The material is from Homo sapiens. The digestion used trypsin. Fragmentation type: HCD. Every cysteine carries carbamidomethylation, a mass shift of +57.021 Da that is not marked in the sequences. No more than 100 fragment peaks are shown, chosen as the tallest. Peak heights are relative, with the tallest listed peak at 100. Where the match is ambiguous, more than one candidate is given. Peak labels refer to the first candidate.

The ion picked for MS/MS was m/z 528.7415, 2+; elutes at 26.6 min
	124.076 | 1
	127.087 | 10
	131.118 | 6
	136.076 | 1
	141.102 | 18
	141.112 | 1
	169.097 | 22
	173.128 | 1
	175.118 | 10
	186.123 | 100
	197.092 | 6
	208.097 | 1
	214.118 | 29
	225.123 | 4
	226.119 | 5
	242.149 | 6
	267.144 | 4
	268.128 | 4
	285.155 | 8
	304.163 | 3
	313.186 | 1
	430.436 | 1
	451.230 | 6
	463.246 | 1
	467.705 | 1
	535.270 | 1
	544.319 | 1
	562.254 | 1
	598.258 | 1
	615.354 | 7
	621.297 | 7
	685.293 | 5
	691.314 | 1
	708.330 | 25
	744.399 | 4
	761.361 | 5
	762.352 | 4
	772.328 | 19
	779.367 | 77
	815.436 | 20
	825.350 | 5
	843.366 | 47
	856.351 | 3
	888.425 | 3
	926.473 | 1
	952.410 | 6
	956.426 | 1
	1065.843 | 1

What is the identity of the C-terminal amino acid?
That is arginine (R).

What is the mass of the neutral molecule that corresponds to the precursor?
First m/z − 1.00728, then × 2: 1055.468 Da.

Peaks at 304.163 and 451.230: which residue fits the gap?
Measured gap 147.067 versus residue mass 147.068: a match to phenylalanine (F).

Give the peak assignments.
- y1+ +R, 175.12
- y2+ +E, 304.16
- y3+ +F, 451.23
- y5+ +SM[+15.9949], 685.29
- y6+ +S, 772.33
- y7+ +A, 843.37
- b2+ +NV, 214.12
- b3+ +A, 285.16
- y5-CH4SO+, 621.30
- y6-CH4SO+, 708.33
- y7-CH4SO+, 779.37
- y7-H2O+, 825.35
- b2-NH3+, 197.09
- b3-H2O+, 267.14
- b3-NH3+, 268.13
- a2+, 186.12

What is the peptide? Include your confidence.
NVASSM[+15.9949]FER
Confidence: 99%

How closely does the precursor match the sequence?
The expected m/z is 528.7426, making the error -2.0 ppm.

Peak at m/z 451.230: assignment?
For m/z 451.230, the assignment is y3+: the last 3 residues (FER), charge 1+.

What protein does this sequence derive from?
Dynein axonemal intermediate chain 2 (DNAI2, Q9GZS0), residues 494 to 502.

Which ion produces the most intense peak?
The ion a2+ gives the peak at m/z 186.123; it corresponds to the first 2 residues (NV), charge 1+, minus CO.